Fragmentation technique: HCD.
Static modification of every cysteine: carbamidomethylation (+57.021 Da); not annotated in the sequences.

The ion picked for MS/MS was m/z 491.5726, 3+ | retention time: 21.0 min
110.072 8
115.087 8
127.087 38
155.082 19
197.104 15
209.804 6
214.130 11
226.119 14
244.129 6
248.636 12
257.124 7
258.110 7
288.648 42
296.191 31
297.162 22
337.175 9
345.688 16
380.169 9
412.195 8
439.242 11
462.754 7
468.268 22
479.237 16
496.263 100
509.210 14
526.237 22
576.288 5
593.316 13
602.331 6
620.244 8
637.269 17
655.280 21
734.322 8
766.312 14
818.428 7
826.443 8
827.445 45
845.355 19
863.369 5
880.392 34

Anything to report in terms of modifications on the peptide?
Yes. Present: deamidation on Q9.

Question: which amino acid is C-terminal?
Q, that is, glutamine.

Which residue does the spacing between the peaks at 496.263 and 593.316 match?
The gap equals 97.053 and corresponds to proline (P), which has a residue mass of 97.053.

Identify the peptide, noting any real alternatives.
GRPQGPPQQ[Deamidated]GGHQQ
ID confidence: very strong, 99%

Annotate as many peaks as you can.
- b(5), 496.263
- b(6)-NH3²⁺, 288.648
- int. GP-CO, 127.087
- y(8), 880.392
- a(5), 468.268
- y(5), 526.237
- b(6)²⁺, 297.162
- y(6), 655.280
- int. GP, 155.082
- b(7)²⁺, 345.688
- b(5)-NH3, 479.237
- b(2)-NH3, 197.104
- y(7)-NH3, 766.312
- int. PQ, 226.119
- y(5)-NH3, 509.210
- b(6), 593.316
- b(5)²⁺, 248.636
- b(4), 439.242
- b(2), 214.130
- int. GGHQ, 380.169
- b(7)-NH3²⁺, 337.175
- y(3), 412.195
- imm H, 110.072
- y(2)-NH3, 258.110
- y(2)-H2O, 257.124
- b(8), 818.428
- b(6)-NH3, 576.288
- y(8)-NH3, 863.369

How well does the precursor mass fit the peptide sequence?
Since the calculated m/z is 491.5712, the error works out to +2.9 ppm.

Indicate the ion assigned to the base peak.
The ion b(5) gives the peak at m/z 496.263; it corresponds to the first 5 residues (GRPQG), charge 1+.

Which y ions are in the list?
y3, y5, y6 and y8.